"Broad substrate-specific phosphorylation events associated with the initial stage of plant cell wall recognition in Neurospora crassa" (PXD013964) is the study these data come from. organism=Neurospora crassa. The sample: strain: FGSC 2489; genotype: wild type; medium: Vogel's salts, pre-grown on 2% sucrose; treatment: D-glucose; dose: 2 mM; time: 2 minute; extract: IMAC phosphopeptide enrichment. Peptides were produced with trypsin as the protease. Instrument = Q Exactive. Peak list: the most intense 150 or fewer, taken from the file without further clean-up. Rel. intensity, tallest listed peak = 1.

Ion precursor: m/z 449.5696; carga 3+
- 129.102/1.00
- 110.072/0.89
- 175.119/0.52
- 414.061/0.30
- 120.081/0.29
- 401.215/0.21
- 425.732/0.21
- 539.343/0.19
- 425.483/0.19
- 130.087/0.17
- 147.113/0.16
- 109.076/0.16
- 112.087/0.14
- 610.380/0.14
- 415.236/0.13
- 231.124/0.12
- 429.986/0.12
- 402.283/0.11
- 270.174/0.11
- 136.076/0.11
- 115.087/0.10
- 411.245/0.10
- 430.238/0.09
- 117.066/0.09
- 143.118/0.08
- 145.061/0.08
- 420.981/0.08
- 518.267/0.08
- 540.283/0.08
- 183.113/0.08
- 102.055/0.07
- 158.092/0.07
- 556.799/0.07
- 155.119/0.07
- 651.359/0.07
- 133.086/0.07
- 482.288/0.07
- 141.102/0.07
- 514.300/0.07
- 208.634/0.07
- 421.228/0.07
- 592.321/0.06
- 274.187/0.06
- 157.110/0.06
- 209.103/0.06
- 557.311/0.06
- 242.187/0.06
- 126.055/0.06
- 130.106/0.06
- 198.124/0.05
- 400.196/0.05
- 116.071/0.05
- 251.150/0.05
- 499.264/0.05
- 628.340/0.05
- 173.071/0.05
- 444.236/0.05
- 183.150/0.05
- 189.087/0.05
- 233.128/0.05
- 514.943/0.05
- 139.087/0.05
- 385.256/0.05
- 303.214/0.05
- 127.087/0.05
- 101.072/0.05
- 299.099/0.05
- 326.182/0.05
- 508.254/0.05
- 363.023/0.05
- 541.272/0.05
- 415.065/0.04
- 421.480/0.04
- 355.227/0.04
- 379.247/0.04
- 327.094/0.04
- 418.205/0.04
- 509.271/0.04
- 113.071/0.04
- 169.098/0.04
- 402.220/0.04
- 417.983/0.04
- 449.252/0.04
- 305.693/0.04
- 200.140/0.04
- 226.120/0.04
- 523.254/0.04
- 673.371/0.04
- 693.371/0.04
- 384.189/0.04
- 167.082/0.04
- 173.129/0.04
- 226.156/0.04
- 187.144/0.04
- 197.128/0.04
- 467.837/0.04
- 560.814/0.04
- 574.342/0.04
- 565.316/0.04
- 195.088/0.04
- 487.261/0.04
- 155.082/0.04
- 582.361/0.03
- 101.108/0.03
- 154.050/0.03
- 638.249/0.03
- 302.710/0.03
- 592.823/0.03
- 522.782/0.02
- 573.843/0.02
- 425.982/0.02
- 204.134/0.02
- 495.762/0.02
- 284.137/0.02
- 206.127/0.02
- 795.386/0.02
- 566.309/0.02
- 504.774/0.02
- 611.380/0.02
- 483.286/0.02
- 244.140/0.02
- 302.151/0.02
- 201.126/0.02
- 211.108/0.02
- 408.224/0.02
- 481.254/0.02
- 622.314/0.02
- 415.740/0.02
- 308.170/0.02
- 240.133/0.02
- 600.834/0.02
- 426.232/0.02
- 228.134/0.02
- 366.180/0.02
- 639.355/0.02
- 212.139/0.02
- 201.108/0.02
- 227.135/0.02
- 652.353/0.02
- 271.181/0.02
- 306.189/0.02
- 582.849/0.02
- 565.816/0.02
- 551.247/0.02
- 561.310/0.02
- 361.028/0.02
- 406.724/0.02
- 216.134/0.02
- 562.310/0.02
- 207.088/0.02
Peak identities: 129.102 = y1-H2O; 110.072 = imm(H); 539.343 = y4; 130.087 = y1-NH3; 147.113 = y1; 112.087 = imm(R-NH3); 610.380 = y5; 402.283 = y3; 270.174 = y4 2+; 540.283 = b5-H3PO4; 242.187 = b2; 130.106 = y1-H2O iso1; 385.256 = y3-NH3; 303.214 = y2; 355.227 = y6 2+; 305.693 = y5 2+; 560.814 = y10-H3PO4 2+; 101.108 = a1; 638.249 = b5; 611.380 = y5 iso1; 308.170 = internal VAH
Leading candidate: KLS(+79.97)NDVAHVRK
Reliability: 0.99
Modified residues: phosphorylation on S3 | Calculated monoisotopic mass: 1345.6867 Da | Share of listed intensity explained: 32% | Protein match: CP2 transcription factor (csp-2, V5IKI9) | Residues: 447-457 | Order taken from the database: K1-L2, S3-D5